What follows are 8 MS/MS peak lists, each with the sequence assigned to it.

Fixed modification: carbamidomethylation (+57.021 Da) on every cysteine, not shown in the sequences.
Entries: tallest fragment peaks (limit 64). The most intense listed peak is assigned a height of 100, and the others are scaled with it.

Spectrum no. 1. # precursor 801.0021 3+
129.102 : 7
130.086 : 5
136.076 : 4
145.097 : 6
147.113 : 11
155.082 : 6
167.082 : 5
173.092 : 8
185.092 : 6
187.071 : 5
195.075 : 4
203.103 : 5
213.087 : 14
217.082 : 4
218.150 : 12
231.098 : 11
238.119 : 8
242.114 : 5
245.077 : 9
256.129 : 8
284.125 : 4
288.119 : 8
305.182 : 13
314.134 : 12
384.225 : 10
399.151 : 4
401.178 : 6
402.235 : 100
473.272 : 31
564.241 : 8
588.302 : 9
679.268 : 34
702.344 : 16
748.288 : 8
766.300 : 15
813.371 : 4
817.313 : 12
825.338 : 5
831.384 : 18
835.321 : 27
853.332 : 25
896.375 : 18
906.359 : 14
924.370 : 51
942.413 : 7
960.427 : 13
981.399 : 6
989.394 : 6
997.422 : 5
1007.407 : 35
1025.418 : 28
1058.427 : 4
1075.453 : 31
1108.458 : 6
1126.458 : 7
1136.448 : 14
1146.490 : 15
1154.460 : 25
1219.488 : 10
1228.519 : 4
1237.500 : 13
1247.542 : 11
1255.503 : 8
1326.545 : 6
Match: RDEYDSSATETADEENDAPSAK
Chance of being right: 0.99
Modifications: none
Calculated monoisotopic mass: 2399.9837 Da
Error: +0.3 ppm
Backbone bonds with an ion: 19 of 21
Measured neutral mass: 2399.984 Da
Peak labels: 129.102 y(1)-H2O; 130.086 y(1)-NH3; 136.076 immonium Y; 145.097 internal-AT-CO; 147.113 y(1); 155.082 internal-AT-H2O; 167.082 internal-PS-H2O; 173.092 internal-AT; 185.092 internal-PS; 187.071 internal-AD; 203.103 internal-TE-CO; 213.087 internal-TE-H2O; 217.082 internal-DE-CO; 218.150 y(2); 231.098 internal-TE; 238.119 internal-APS-H2O; 245.077 internal-DE; 256.129 internal-APS; 284.125 internal-DAP; 288.119 internal-TAD; 305.182 y(3); 384.225 y(4)-H2O; 401.178 b(3); 402.235 y(4); 473.272 y(5); 564.241 b(4); 588.302 y(6); 679.268 b(5); 702.344 y(7); 748.288 b(6)-H2O; 766.300 b(6); 813.371 y(8)-H2O; 825.338 a(7); 831.384 y(8); 835.321 b(7)-H2O; 853.332 b(7); 896.375 a(8); 906.359 b(8)-H2O; 924.370 b(8); 942.413 y(9)-H2O; 960.427 y(9); 997.422 a(9); 1007.407 b(9)-H2O; 1025.418 b(9); 1058.427 y(10)-NH3; 1075.453 y(10); 1126.458 a(10); 1136.448 b(10)-H2O; 1146.490 y(11); 1154.460 b(10); 1237.500 b(11)-H2O; 1247.542 y(12); 1255.503 b(11); 1326.545 b(12)

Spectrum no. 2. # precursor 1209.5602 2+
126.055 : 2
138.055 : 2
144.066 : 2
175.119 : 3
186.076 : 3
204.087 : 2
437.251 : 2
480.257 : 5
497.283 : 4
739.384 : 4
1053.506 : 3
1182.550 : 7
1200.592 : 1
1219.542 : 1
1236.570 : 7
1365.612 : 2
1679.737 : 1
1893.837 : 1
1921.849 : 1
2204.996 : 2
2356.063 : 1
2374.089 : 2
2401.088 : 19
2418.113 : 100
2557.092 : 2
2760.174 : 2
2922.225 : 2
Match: RGPPTNQGGAQGDEGQEGGGAPPQR
Chance of being right: 0.90
Modifications: none
Calculated monoisotopic mass: 2417.1068 Da
Error: -0.4 ppm
Backbone bonds with an ion: 6 of 24
Measured neutral mass: 2417.106 Da
Peak labels: 175.119 y(1); 480.257 y(4)-NH3; 497.283 y(4); 739.384 y(8); 1053.506 y(11); 1182.550 y(12); 1219.542 b(13)-NH3; 1236.570 b(13); 1365.612 b(14); 1679.737 b(17); 1893.837 a(21); 1921.849 b(21); 2204.996 y(23); 2418.113 parent

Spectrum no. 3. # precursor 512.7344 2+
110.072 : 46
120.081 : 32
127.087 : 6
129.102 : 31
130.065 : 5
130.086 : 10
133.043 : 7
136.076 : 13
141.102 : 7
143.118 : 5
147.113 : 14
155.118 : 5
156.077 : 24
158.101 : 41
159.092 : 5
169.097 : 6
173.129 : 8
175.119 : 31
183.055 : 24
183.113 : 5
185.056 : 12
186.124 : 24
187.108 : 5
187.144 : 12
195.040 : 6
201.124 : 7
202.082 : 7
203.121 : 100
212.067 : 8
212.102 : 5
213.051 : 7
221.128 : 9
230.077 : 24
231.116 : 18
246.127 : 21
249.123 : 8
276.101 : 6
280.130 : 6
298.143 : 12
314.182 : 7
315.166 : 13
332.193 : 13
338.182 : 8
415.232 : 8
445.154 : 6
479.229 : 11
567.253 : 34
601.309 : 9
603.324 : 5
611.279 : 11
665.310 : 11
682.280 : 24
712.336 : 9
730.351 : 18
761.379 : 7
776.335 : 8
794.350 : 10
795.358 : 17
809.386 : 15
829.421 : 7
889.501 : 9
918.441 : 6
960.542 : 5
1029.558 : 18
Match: MVEWM[+15.9949]QGK
Chance of being right: 0.99
Modifications: oxidation on M5
Calculated monoisotopic mass: 1023.4518 Da
Error: +2.4 ppm
Backbone bonds with an ion: 5 of 7
Measured neutral mass: 1023.454 Da
Peak labels: 129.102 y(1)-H2O; 130.086 y(1)-NH3; 147.113 y(1); 159.092 immonium W; 186.124 y(2)-H2O; 187.108 y(2)-NH3; 203.121 a(2); 231.116 b(2); 314.182 y(3)-H2O; 315.166 y(3)-NH3; 332.193 y(3); 415.232 y(4)-CH4SO; 479.229 y(4); 601.309 y(5)-CH4SO; 665.310 y(5); 730.351 y(6)-CH4SO; 776.335 y(6)-H2O; 794.350 y(6); 829.421 y(7)-CH4SO

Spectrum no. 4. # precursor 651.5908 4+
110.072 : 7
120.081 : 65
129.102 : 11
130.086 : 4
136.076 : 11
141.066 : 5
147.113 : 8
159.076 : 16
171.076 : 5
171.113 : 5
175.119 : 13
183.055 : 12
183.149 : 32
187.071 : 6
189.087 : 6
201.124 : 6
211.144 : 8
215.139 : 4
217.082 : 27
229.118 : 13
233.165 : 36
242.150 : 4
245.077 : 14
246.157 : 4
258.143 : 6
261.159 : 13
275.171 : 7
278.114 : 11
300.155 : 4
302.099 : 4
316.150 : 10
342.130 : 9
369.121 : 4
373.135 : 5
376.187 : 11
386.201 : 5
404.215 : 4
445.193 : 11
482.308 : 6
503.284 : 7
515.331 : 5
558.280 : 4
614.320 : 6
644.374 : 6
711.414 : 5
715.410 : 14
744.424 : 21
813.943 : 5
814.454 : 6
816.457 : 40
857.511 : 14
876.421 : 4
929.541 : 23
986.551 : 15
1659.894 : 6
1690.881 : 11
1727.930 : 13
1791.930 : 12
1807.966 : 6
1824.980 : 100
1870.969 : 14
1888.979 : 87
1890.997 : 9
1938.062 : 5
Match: FLDEPIPTGGVRPQM[+15.9949]THTQPPIR
Chance of being right: 0.90
Modifications: oxidation on M15
Calculated monoisotopic mass: 2602.3326 Da
Error: +0.6 ppm
Backbone bonds with an ion: 8 of 22
Measured neutral mass: 2602.334 Da
Peak labels: 110.072 immonium H; 120.081 immonium F; 175.119 y(1); 233.165 a(2); 261.159 b(2); 342.130 internal-DEP; 376.187 b(3); 482.308 y(4); 711.414 y(6); 1690.881 y(15); 1727.930 y(16)-CH4SO; 1791.930 y(16); 1824.980 y(17)-CH4SO; 1870.969 y(17)-H2O; 1888.979 y(17); 1938.062 y(18)-CH4SO

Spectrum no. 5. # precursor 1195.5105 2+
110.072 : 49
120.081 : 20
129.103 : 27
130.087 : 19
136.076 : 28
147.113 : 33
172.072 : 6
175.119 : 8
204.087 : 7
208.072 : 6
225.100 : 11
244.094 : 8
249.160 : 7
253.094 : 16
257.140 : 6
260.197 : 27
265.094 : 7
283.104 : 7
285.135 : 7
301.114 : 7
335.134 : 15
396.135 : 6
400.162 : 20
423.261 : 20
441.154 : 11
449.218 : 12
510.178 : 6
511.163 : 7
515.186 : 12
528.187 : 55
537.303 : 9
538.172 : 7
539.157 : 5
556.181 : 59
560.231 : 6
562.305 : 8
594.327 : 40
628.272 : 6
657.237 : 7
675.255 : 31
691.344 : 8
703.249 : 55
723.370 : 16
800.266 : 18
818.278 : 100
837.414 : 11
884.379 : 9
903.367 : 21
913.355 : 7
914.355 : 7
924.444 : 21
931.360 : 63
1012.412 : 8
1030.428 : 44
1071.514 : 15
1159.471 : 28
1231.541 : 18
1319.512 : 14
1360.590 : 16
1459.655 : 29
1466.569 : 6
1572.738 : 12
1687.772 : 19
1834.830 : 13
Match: DGMDHFDIVECFSNEGNYLK
Chance of being right: 0.99
Modifications: only the fixed ones
Calculated monoisotopic mass: 2388.9991 Da
Error: +3.1 ppm
Backbone bonds with an ion: 15 of 19
Measured neutral mass: 2389.006 Da
Peak labels: 110.072 immonium H; 120.081 immonium F; 129.103 y(1)-H2O; 130.087 y(1)-NH3; 136.076 immonium Y; 147.113 y(1); 172.072 internal-GN; 225.100 internal-DH-CO; 244.094 internal-NE; 253.094 internal-DH; 257.140 internal-HF-CO; 260.197 y(2); 283.104 internal-NEG-H2O; 285.135 internal-HF; 301.114 internal-NEG; 335.134 internal-GNY; 400.162 internal-DHF; 423.261 y(3); 441.154 internal-GMDH; 515.186 internal-DHFD; 528.187 a(5); 537.303 y(4); 538.172 b(5)-H2O; 556.181 b(5); 594.327 y(5); 675.255 a(6); 703.249 b(6); 723.370 y(6); 800.266 b(7)-H2O; 818.278 b(7); 837.414 y(7); 903.367 a(8); 913.355 b(8)-H2O; 914.355 b(8)-H2O 13C; 924.444 y(8); 931.360 b(8); 1012.412 b(9)-H2O; 1030.428 b(9); 1071.514 y(9); 1159.471 b(10); 1231.541 y(10); 1319.512 b(11); 1360.590 y(11); 1459.655 y(12); 1466.569 b(12); 1572.738 y(13); 1687.772 y(14); 1834.830 y(15)

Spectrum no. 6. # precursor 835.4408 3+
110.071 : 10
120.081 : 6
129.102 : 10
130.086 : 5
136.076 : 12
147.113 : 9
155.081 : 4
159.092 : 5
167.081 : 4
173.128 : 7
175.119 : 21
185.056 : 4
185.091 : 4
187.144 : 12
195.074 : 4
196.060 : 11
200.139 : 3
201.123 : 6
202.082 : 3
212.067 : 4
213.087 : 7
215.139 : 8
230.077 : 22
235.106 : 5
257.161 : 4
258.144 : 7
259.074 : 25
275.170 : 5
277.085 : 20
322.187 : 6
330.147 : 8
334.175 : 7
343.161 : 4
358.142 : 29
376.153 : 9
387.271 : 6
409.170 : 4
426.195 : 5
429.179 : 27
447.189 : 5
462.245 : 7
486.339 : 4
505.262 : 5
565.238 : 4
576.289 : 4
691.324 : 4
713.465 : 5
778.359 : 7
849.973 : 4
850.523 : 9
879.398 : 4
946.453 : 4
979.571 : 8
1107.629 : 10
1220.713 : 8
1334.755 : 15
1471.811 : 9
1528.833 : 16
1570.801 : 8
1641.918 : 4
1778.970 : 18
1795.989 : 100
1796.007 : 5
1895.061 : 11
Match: EM[+15.9949]VAYVPGIGHNLQEHNIVLVR
Chance of being right: 0.99
Modifications: oxidation on M2
Calculated monoisotopic mass: 2503.3006 Da
Error: +0.0 ppm
Backbone bonds with an ion: 18 of 21
Measured neutral mass: 2503.301 Da
Peak labels: 110.071 immonium H; 136.076 immonium Y; 155.081 internal-PG; 175.119 y(1); 213.087 b(2)-CH4SO; 235.106 internal-AY; 257.161 y(2)-NH3; 259.074 b(2)-H2O; 277.085 b(2); 334.175 internal-VAY; 358.142 b(3)-H2O; 376.153 b(3); 387.271 y(3); 429.179 b(4)-H2O; 447.189 b(4); 462.245 internal-PGIGH; 486.339 y(4); 576.289 internal-PGIGHN; 713.465 y(6); 849.973 y(15)²⁺; 850.523 y(7); 979.571 y(8); 1107.629 y(9); 1220.713 y(10); 1334.755 y(11); 1471.811 y(12); 1528.833 y(13); 1641.918 y(14); 1778.970 y(16)-NH3; 1795.989 y(16); 1895.061 y(17)

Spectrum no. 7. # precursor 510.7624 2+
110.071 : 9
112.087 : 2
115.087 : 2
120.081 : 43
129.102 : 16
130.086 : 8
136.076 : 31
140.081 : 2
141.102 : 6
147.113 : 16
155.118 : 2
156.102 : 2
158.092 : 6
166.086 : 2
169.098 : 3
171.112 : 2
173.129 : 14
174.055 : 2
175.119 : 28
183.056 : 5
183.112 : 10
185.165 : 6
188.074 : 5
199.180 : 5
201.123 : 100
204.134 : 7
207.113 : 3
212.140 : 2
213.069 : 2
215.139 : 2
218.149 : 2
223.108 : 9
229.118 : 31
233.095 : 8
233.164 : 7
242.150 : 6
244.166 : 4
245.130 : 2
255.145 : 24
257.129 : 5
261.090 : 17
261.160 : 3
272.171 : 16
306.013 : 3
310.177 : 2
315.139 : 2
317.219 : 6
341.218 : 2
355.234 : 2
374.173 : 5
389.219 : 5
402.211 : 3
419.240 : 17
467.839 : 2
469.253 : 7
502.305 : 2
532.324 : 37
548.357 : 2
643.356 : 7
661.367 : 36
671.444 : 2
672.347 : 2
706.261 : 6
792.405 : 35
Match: DLMELFPR
Chance of being right: 0.99
Modifications: none
Calculated monoisotopic mass: 1019.5110 Da
Error: -0.7 ppm
Backbone bonds with an ion: 6 of 7
Measured neutral mass: 1019.510 Da
Peak labels: 112.087 immonium R-NH3; 120.081 immonium F; 158.092 y(1)-NH3; 175.119 y(1); 201.123 a(2); 229.118 b(2); 233.095 internal-ME-CO; 233.164 internal-LF-CO; 245.130 internal-LM; 255.145 y(2)-NH3; 261.090 internal-ME; 261.160 internal-LF; 272.171 y(2); 374.173 internal-LME; 402.211 y(3)-NH3; 419.240 y(3); 532.324 y(4); 643.356 y(5)-H2O; 661.367 y(5); 792.405 y(6)

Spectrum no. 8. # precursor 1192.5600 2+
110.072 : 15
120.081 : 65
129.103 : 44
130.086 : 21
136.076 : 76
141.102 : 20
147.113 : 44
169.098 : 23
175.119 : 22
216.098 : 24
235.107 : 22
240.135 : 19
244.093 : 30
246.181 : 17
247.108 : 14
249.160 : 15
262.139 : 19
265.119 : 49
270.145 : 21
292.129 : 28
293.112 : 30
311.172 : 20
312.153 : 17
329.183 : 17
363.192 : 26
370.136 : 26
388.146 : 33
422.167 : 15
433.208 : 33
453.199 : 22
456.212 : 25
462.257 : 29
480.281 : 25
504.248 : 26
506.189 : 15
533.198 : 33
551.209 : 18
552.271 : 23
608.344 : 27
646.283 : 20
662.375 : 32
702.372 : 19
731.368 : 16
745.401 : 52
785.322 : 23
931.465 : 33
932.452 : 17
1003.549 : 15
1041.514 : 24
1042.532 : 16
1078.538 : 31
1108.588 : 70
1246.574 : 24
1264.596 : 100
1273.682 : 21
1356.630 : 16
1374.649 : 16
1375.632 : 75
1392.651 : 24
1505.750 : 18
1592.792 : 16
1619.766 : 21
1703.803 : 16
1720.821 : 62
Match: GSDGAYLTNIQGEFGEHQSFVK
Chance of being right: 0.99
Modifications: none
Calculated monoisotopic mass: 2383.1081 Da
Error: -1.1 ppm
Backbone bonds with an ion: 14 of 21
Measured neutral mass: 2383.105 Da
Peak labels: 110.072 immonium H; 120.081 immonium F; 129.103 y(1)-H2O; 130.086 y(1)-NH3; 136.076 immonium Y; 147.113 y(1); 216.098 internal-TN; 235.107 internal-AY; 244.093 internal-DGA; 246.181 y(2); 292.129 internal-GAY; 311.172 internal-LTN-H2O; 329.183 internal-LTN; 370.136 b(5)-H2O; 388.146 b(5); 480.281 y(4); 533.198 b(6)-H2O; 551.209 b(6); 608.344 y(5); 646.283 b(7)-H2O; 745.401 y(6); 931.465 y(8); 1078.538 y(9); 1246.574 y(11)-H2O; 1264.596 y(11); 1374.649 y(12)-H2O; 1375.632 y(12)-NH3; 1392.651 y(12); 1505.750 y(13); 1619.766 y(14); 1703.803 y(15)-NH3; 1720.821 y(15)

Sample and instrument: Species listed for the study: Spodoptera frugiperda and Trichoplusia ni. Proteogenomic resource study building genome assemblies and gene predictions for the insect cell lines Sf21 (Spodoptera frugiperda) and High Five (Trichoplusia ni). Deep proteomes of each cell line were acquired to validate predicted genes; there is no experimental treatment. Protease for the digest: trypsin. Fragment m/z values are singly charged equivalents where a charge could be assigned, and as recorded otherwise.